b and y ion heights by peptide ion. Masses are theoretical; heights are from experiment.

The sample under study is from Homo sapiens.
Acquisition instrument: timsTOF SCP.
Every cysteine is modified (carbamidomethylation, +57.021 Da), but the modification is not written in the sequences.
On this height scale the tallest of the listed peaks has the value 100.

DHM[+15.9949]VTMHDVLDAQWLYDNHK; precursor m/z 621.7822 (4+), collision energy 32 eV
253.093 61 b2
284.172 47 y2
488.238 74 y7²⁺
492.189 81 b8²⁺
499.197 77 b4
513.242 69 y4
541.723 99 b9²⁺
598.265 70 b10²⁺
655.779 51 b11²⁺
691.297 64 b12²⁺
731.285 23 b6
751.375 100 y12²⁺
755.327 71 b13²⁺
789.389 15 y6
975.468 47 y7
1082.439 50 b9
1616.770 6 y13

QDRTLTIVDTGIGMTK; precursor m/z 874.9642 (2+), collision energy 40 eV
436.222 100 y4
549.307 19 y5
606.328 77 y6
614.326 84 b5
707.376 59 y7
715.373 49 b6
921.471 30 y9
927.526 23 b8
1042.553 56 b9
1135.603 73 y11

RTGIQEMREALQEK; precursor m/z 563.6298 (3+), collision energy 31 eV
315.178 48 b3
428.262 46 b4
437.243 80 y7²⁺
502.763 47 y8²⁺
517.298 47 y4
551.277 74 b9²⁺
556.320 43 b5
586.796 51 b10²⁺
588.335 37 y5
631.314 5 y10²⁺
643.338 50 b11²⁺
685.363 91 b6
707.367 65 b12²⁺
716.367 100 y12²⁺
717.378 47 y6
771.888 49 b13²⁺
816.403 30 b7

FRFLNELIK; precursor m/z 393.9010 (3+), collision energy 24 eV
304.177 42 b2
373.281 29 y3
451.245 55 b3
564.329 29 b4
616.366 50 y5
678.372 100 b5
807.415 33 b6

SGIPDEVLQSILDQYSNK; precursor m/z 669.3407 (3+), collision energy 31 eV
348.188 68 y3
534.272 69 y9²⁺
598.301 100 y10²⁺
754.337 100 y6
867.421 60 y7
939.478 73 b9
980.505 8 y8
1067.537 42 y9
1195.595 96 y10

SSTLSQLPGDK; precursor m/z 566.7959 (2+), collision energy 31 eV
276.119 67 b3
319.161 41 y3
389.203 24 b4
416.214 100 y4
476.235 38 b5
529.298 59 y5
657.357 22 y6
744.389 56 y7
857.473 29 y8
958.520 23 y9

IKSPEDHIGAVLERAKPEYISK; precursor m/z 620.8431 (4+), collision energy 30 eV
460.745 99 b8²⁺
667.377 54 y11²⁺
736.388 56 y6
807.400 36 b7
837.483 100 y15²⁺
1028.047 90 y18²⁺

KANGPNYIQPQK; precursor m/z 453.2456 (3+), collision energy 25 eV
372.224 66 y3
373.185 100 b7²⁺
522.777 15 y9²⁺
582.299 50 b6
745.363 29 b7
776.430 51 y6
858.447 6 b8

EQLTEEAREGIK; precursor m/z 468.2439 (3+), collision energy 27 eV
258.108 25 b2
371.193 39 b3
401.725 33 y7²⁺
446.261 17 y4
466.246 32 y8²⁺
516.770 100 y9²⁺
573.312 69 y10²⁺
602.362 34 y5
628.810 3 b11²⁺
637.341 34 y11²⁺
673.399 28 y6
802.442 55 y7
931.484 60 y8
1032.532 25 y9